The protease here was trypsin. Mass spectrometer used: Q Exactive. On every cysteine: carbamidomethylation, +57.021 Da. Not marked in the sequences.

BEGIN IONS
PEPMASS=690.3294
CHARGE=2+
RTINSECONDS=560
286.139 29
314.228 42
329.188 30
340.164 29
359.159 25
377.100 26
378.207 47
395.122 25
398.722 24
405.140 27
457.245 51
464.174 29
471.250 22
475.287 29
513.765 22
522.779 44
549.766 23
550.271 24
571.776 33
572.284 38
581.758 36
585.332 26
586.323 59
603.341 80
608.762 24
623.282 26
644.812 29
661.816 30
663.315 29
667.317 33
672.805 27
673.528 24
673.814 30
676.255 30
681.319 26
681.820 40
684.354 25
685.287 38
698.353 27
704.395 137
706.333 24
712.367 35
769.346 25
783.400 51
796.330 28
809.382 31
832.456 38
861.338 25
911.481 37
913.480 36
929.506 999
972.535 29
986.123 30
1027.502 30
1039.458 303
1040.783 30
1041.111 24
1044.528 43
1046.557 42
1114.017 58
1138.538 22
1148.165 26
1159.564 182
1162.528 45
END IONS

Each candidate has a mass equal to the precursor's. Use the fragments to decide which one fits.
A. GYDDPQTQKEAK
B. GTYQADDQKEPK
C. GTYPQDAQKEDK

It is A, GYDDPQTQKEAK. The b and y ion matches total 11 for A, 1 for B and 1 for C.

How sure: confident
Fragment matches:
329.188 y3-H2O
457.245 int QKEA
475.287 y4
513.765 y9-H2O(2+)
522.779 y9(2+)
571.776 y10-NH3(2+)
581.758 b10(2+)
585.332 y5-H2O
586.323 y5-NH3
603.341 y5
608.762 b11-NH3(2+)
661.816 y11(2+)
676.255 b6
681.319 p-H2O(2+)
681.820 p-NH3(2+)
704.395 y6
712.367 int PQTQKE
832.456 y7
911.481 y8-H2O
929.506 y8
1027.502 y9-NH3
1044.528 y9
1159.564 y10